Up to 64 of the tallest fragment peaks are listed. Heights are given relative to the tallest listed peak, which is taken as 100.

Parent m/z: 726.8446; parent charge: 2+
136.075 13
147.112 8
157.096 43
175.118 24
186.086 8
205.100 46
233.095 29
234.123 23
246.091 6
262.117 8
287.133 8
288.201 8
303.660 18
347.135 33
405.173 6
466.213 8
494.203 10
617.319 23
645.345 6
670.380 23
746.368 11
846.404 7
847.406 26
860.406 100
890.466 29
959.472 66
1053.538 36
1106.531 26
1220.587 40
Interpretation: TMNFVNEAEEIR (low, 50%); else TMNFVNEAEELR (low, 50%)
Precursor neutral mass: 1451.675 Da
Peak labels (first sequence):
136.075 13 unknown
147.112 8 unknown
157.096 43 unknown
175.118 24 y1
186.086 8 unknown
205.100 46 a2
233.095 29 b2
234.123 23 int. NF-CO
246.091 6 int. MN
262.117 8 int. NF
287.133 8 unknown
288.201 8 y2
303.660 18 unknown
347.135 33 b3
405.173 6 unknown
466.213 8 unknown
494.203 10 b4
617.319 23 y5
645.345 6 unknown
670.380 23 unknown
746.368 11 y6
846.404 7 unknown
847.406 26 unknown
860.406 100 y7
890.466 29 unknown
959.472 66 y8
1053.538 36 unknown
1106.531 26 y9
1220.587 40 y10

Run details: The sample is from Burkholderia sp. H5.7(2011). The sample: strain: SRS-46; genome: SAMN08567954; material: cells; treatment: untreated (no uranium); dose: 0 µM uranium; time: 1 day; medium: 4 M medium with 0.04% yeast extract. The peptides come from proteins digested with trypsin. Instrument: Q Exactive.